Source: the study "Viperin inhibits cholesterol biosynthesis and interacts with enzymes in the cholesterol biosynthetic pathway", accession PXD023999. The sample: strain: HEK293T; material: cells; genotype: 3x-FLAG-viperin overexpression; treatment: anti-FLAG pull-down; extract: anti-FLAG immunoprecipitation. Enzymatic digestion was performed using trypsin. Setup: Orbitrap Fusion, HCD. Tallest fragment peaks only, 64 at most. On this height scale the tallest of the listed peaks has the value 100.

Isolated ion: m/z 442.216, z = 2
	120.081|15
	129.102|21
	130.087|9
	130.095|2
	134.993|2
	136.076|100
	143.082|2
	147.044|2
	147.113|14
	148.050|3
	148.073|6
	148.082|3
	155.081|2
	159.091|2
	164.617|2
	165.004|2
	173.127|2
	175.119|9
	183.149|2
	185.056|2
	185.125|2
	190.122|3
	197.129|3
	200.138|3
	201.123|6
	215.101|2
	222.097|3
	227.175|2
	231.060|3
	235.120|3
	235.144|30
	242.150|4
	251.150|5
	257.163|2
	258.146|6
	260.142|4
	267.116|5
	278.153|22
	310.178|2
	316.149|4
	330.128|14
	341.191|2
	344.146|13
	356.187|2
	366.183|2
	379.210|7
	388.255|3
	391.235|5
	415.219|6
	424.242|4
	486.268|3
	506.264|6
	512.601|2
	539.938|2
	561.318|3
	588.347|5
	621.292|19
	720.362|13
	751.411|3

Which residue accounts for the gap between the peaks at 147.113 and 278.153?
Subtraction gives 131.040, which matches the residue mass of methionine (M) (131.040).

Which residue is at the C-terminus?
Lysine, symbol K.

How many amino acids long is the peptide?
The peptide has 7 residues.

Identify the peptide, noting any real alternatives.
YVDDIMK (very high, 99%)

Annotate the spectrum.
129.102,y1-H2O
130.087,y1-NH3
136.076,imm. Y
147.113,y1
215.101,internal-VD
231.060,internal-DD
235.144,a2
260.142,y2-H2O
278.153,y2
330.128,internal-VDD
344.146,internal-DDI
391.235,y3
506.264,y4
621.292,y5
720.362,y6

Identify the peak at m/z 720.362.
The identity of the m/z 720.362 peak is y6: the last 6 residues (VDDIMK), charge 1+.